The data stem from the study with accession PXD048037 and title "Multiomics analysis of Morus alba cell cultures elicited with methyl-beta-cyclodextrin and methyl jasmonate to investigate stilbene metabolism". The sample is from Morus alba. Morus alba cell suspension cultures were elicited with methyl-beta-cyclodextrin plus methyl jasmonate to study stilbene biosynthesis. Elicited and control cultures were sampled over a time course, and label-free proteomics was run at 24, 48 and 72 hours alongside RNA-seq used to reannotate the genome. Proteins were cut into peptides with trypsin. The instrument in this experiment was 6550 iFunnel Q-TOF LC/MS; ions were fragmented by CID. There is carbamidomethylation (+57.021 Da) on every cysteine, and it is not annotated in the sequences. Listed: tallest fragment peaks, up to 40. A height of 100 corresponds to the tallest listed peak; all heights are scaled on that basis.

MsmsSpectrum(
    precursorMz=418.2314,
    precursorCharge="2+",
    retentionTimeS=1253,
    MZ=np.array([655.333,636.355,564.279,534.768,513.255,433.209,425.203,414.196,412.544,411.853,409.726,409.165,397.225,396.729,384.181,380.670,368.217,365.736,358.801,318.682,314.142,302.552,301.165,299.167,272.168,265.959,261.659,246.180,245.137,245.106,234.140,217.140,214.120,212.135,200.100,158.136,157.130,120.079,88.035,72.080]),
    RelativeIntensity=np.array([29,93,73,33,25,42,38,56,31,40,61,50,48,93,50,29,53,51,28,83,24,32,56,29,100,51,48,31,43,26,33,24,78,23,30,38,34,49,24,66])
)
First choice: (carb)-GVNLHPR (prob. 80%); else another sequence or form (prob. 20%)
Neutral mass: 834.448 Da
Labelled peaks:
Imm-V: 72.08
b2+: 200.10
y4++: 261.66
y2+: 272.17
b3+: 314.14
y5++: 318.68
y6++: 368.22
b5+: 564.28
y5+: 636.36